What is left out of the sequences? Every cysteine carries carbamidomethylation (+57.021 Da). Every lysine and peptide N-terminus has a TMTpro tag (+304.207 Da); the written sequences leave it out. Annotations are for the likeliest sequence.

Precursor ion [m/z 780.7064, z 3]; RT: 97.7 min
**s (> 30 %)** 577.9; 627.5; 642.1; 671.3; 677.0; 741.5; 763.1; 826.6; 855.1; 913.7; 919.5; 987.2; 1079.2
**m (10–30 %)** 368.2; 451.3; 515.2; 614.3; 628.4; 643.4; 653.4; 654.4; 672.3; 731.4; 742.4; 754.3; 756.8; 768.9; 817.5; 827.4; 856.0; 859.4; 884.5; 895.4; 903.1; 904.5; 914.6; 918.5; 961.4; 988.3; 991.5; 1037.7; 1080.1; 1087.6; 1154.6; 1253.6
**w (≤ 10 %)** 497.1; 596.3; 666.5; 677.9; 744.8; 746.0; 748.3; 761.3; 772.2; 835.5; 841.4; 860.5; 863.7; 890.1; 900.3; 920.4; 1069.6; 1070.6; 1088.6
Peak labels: 368.2 (y3 +TTM[+15.9949]) | 515.2 (y4 +F) | 614.3 (y5 +V) | 671.3 (y6 +G) | 772.2 (y7 +T) | 859.4 (y8 +S) | 1087.6 (y10 +VE) | 991.5 (b7) | 1154.6 (b8 +Y) | 577.9 (b8^2) | 1253.6 (b9 +V) | 627.5 (b9^2) | 677.0 (b10^2 +V) | 741.5 (b11^2 +E) | 835.5 (b13^2 +ST) | 913.7 (b15^2 +GV) | 987.2 (b16^2 +F) | 1037.7 (b17^2 +T) | 596.3 (y5-H2O) | 754.3 (y7-H2O) | 841.4 (y8-H2O) | 666.5 (y12-H2O^2) | 826.6 (b13-H2O^2) | 855.1 (b14-H2O^2) | 904.5 (b15-H2O^2) | 1079.2 (b18-H2O^2) | 672.3 (y6 13C) | 860.5 (y8 13C) | 1088.6 (y10 13C)
ID: WGDAGAEYVVESTGVFTTM[+15.9949]
Conf.: 90%
PTMs: oxidation on M19 | Error: +0.9 ppm | Bond coverage: 11 of 18 | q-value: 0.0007 | Source protein: Glyceraldehyde-3-phosphate dehydrogenase (GAPDH, P04406) | Location: 87-105 | Protein's organism: Homo sapiens | Peptide ends: one end was not made by the enzyme

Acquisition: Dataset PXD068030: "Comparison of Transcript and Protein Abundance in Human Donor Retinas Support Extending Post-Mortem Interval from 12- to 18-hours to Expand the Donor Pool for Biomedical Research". Source species: Homo sapiens. The sample: material: retina (macular punch inferior to fovea); mixed in multiplex: post-mortem interval 12 h and 18 h, 7 donors; fraction: high pH fraction 23% acetonitrile. Digest: trypsin. Note that the data were acquired on Orbitrap Eclipse with CID fragmentation. Expect fragment mass errors of up to 0.5 m/z.